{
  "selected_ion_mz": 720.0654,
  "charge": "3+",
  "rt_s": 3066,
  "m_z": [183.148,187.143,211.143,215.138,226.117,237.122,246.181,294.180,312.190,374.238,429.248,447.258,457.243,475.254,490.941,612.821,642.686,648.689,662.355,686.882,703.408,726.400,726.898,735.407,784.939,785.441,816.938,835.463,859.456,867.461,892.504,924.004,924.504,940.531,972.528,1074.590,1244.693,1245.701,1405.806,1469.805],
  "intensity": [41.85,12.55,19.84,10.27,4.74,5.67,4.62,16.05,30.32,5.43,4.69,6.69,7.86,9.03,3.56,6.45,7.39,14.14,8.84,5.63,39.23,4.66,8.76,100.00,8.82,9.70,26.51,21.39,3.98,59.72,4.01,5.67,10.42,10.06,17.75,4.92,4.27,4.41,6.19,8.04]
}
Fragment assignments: 246.181: y2 +VK; 374.238: y4 +GA; 1074.590: y10; 1244.693: y12 +GL; 686.882: y13++ +Q; 1469.805: y14 +P; 735.407: y14++; 816.938: y15++ +Y; 867.461: y16++ +T; 924.004: y17++ +I; 972.528: y18++ +P; 648.689: y18+++; 215.138: b2 +LT; 312.190: b3 +P; 726.400: y14-H2O++; 726.898: y14-NH3++; 294.180: b3-H2O; 187.143: a2; 183.148: internal PI-CO; 211.143: internal PI; 226.117: internal PQ; 475.254: internal PITY; 924.504: y17++ isotope; 1245.701: y12 isotope
Top hit: LTPITYPQGLAMAK(cam)EIGAVK [40%] or LTPITYPQGLAM(cam)AKEIGAVK [25%] or LTPITYPQGLAMAKE(cam)IGAVK [5%] or anything else [30%]
Same sequence; the site is what is uncertain.
Measured neutral mass: 2157.174 Da

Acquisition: Organism(s): Mus musculus. The sample: material: neutrophils; treatment: fMLP; bait GST-Rac1-G15A; extract: GST-Rac1-G15A pull-down, high-pH reversed-phase fractions. The digestion used trypsin. Instrument = Orbitrap Fusion Lumos; fragmentation = HCD.